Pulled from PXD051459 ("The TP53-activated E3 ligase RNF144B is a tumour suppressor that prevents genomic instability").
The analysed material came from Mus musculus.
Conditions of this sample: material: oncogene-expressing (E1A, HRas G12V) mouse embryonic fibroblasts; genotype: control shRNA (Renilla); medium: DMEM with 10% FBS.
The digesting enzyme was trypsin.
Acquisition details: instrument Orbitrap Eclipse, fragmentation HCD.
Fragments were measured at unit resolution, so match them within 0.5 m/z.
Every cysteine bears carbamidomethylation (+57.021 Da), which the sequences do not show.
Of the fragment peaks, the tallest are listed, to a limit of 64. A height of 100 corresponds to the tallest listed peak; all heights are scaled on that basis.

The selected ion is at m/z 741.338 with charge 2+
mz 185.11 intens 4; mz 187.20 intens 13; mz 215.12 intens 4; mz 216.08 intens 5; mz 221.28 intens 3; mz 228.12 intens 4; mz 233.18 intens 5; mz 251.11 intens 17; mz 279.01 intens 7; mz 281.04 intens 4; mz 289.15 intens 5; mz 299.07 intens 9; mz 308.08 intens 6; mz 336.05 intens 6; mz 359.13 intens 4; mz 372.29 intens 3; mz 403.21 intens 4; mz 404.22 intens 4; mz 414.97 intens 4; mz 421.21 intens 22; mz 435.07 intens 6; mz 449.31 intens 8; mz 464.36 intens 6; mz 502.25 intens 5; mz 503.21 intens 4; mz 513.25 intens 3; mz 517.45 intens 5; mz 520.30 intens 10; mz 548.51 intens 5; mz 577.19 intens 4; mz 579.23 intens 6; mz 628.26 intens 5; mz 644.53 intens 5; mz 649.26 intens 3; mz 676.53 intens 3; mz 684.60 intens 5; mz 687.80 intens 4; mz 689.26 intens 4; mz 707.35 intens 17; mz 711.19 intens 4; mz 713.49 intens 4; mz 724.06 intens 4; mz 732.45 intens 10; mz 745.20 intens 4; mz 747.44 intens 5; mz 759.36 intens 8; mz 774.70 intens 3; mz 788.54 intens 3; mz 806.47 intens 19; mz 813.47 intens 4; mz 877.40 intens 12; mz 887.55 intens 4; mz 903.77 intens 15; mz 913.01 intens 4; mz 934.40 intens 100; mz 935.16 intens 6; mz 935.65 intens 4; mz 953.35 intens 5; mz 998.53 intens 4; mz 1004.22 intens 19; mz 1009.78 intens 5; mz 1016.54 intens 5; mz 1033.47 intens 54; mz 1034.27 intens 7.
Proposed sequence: LGN(deam)YVGAVQDCER (good, 95%)
Cleavages seen: 7 of 12; Organism: Mus musculus; Observed mass: 1480.661 Da
Fragment ions: 934.40 [y8], 1033.47 [y9], 421.21 [a4], 806.47 [y6], 707.35 [y5], 877.40 [y7], 520.30 [a5], 732.45 [precursor-H2O++], 449.31 [b4], 464.36 [y3], 579.23 [y4], 1016.54 [y9-NH3], 548.51 [b5], 689.26 [y5-H2O], 676.53 [b7]